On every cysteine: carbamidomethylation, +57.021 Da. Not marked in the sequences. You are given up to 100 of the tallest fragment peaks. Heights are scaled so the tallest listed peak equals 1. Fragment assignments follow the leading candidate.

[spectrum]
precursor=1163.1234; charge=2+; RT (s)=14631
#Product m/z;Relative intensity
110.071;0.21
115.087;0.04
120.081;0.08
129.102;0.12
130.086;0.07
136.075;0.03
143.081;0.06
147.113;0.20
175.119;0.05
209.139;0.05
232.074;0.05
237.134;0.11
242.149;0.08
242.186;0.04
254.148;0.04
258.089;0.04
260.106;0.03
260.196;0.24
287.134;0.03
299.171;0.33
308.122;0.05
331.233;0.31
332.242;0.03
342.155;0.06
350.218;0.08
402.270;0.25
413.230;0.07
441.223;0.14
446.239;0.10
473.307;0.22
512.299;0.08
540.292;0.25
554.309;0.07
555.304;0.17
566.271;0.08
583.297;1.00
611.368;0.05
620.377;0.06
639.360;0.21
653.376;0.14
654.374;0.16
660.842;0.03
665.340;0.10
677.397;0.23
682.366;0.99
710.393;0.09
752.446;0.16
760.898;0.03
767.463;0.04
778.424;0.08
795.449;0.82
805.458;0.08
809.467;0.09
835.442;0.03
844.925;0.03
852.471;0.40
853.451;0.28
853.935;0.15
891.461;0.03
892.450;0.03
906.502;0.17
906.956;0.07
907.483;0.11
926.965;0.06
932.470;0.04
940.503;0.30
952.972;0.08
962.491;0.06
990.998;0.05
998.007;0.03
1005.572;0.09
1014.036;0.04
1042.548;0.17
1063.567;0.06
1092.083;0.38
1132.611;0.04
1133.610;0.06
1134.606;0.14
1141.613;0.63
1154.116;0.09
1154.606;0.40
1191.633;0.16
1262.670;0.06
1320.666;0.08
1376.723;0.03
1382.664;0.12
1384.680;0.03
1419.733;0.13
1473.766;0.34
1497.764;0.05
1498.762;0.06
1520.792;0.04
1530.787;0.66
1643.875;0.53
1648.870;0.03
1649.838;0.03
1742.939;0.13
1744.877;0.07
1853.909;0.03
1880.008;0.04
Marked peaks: 147.113 y1 | 260.196 y2 | 331.233 y3 | 402.270 y4 | 473.307 y5 | 620.377 y6 | 677.397 y7 | 805.458 y8 | 906.502 y9 | 1005.572 y10 | 1262.670 y13 | 1376.723 y14 | 1473.766 y15 | 1530.787 y16 | 1643.875 y17 | 1742.939 y18 | 1880.008 y19 | 940.503 y19^2+ | 1014.036 y20^2+ | 1042.548 y21^2+ | 1092.083 y22^2+ | 143.081 b1 | 242.149 b2 | 299.171 b3 | 446.239 b4 | 583.297 b5 | 682.366 b6 | 795.449 b7 | 852.471 b8 | 1063.567 b10 | 1134.606 b11 | 1191.633 b12 | 1320.666 b13 | 660.842 b13^2+ | 1419.733 b14 | 1520.792 b15 | 760.898 b15^2+ | 926.965 b18^2+ | 962.491 b19^2+ | 998.007 b20^2+ | 129.102 y1-18 | 130.086 y1-17 | 242.186 y2-18 | 844.925 b17-17^2+ | 115.087 a1 | 555.304 a5 | 654.374 a6 | 1154.116 precursor-18^2+ | 1154.606 precursor-17^2+ | 209.139 internal-HV-28 | 237.134 internal-HV | 287.134 internal-TQG | 342.155 internal-GFH | 350.218 internal-HVL | 441.223 internal-VGFH | 110.071 imm. H | 120.081 imm. F
Call: [Carbamyl]-VVGFHVLGPNAGEVTQGFAAALK (99%)
Formula: C106H165N29O30
Calculated mass: 2324.2277 Da
Precursor error: +1.9 ppm
Explained intensity: 74%
Backbone bonds with an ion: 22 of 22
Protein match: Thioredoxin reductase 1, cytoplasmic (TXNRD1, Q16881)
Species: Homo sapiens
Measured neutral mass: 2324.232 Da

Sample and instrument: This sample is of Homo sapiens origin. Recorded for this sample: material: cell line; strain: 59M. The digestion used trypsin. Peptides were fragmented with HCD.